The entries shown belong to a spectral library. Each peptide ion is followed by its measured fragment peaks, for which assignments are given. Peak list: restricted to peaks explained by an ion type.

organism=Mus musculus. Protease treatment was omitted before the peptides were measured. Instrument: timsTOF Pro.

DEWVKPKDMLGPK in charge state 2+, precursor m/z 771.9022
403.152 , 2 a(3)
431.153 , 7 b(3)
443.245 , 2 y(8)^2
507.297 , 2 y(9)^2
545.313 , 2 y(5)
585.300 , 2 int. PKDML
660.331 , 3 y(6)
885.478 , 16 y(8)
1013.569 , 9 y(9)
1112.644 , 4 y(10)
1242.608 , 1 b(10)
1298.720 , 9 y(11)
1427.740 , 4 y(12)
1542.780 , 100 prec
Probability correct: 0.99

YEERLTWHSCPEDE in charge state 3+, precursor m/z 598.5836
342.126 , 11 int. PED
489.179 , 10 y(4)
558.263 , 42 b(8)^2
592.777 , 12 b(9)-18^2
593.271 , 51 b(9)-17^2
766.330 , 32 b(12)^2
792.397 , 18 b(6)
815.342 , 10 b(13)-17^2
823.845 , 83 b(13)^2
978.465 , 49 b(7)
1115.525 , 22 b(8)
1202.546 , 56 b(9)
1287.556 , 86 b(10)-18
1305.574 , 100 b(10)
1354.579 , 12 y(11)-18
1628.673 , 47 b(13)-18
Probability correct: 0.99

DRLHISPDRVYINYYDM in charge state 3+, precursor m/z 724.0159
265.083 , 2 y(2)
428.145 , 4 y(3)
442.159 , 4 int. YYD
522.272 , 5 b(4)
556.202 , 2 int. NYYD
591.204 , 1 y(4)
722.389 , 4 b(6)
1090.555 , 4 b(9)
1189.644 , 4 b(10)
1352.697 , 10 b(11)
1465.768 , 22 b(12)
1551.828 , 5 a(13)
1579.823 , 74 b(13)
1714.894 , 26 a(14)
1725.874 , 5 b(14)-17
1742.889 , 66 b(14)
1877.957 , 16 a(15)
1905.947 , 77 b(15)
2020.975 , 100 b(16)
Probability correct: 0.99

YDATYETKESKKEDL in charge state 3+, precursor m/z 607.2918
350.133 , 4 b(3)
433.168 , 5 b(4)-18
601.281 , 7 prec-18^3
632.354 , 7 y(5)
719.383 , 9 y(6)
762.372 , 5 y(13)-18^2
819.883 , 6 y(14)-18^2
848.434 , 20 y(7)
976.526 , 10 y(8)
1077.576 , 28 y(9)
1206.615 , 17 y(10)
1470.718 , 45 y(12)
1524.734 , 26 y(13)-17
1541.763 , 100 y(13)
1639.779 , 8 y(14)-17
1656.790 , 98 y(14)
Probability correct: 0.99

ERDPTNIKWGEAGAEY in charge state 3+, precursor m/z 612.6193
401.172 , 3 b(3)
763.365 , 23 b(14)^2
798.404 , 11 a(7)
808.390 , 5 b(7)-18
826.399 , 41 b(7)
882.354 , 3 y(8)
954.502 , 9 b(8)
1010.463 , 5 y(9)
1140.588 , 3 b(9)
1197.597 , 12 b(10)
1326.646 , 16 b(11)
1397.693 , 9 b(12)
1454.696 , 30 b(13)
1508.702 , 15 b(14)-17
1654.773 , 100 b(15)
Probability correct: 0.99